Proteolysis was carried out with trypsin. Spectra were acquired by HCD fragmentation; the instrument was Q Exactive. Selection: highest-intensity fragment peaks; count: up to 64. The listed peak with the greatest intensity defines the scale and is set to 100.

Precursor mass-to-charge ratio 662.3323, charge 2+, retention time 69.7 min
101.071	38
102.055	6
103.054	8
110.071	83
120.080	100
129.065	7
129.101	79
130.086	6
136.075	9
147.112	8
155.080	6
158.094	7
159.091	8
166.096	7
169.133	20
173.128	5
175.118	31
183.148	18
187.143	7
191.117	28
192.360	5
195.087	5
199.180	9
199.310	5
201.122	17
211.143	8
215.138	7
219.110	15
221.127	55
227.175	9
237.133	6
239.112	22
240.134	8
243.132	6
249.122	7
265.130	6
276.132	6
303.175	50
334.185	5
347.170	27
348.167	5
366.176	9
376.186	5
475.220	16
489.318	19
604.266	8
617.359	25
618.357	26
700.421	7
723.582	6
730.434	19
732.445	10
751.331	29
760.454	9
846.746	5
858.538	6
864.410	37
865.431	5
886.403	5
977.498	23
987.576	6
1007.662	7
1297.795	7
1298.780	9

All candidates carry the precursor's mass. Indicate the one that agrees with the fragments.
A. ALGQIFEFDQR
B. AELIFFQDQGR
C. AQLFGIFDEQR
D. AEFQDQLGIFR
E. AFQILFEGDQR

Answer E: AFQILFEGDQR. Matched b and y fragment ions: 2 for A, 2 for B, 3 for C, 1 for D and 9 for E.

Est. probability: 99%
Fragment assignments: 175.118 = y1; 303.175 = y2; 475.220 = y4; 604.266 = y5; 751.331 = y6; 864.410 = y7; 977.498 = y8; 219.110 = b2; 347.170 = b3; 158.094 = y1-NH3; 191.117 = a2; 101.071 = immonium Q; 102.055 = immonium E; 120.080 = immonium F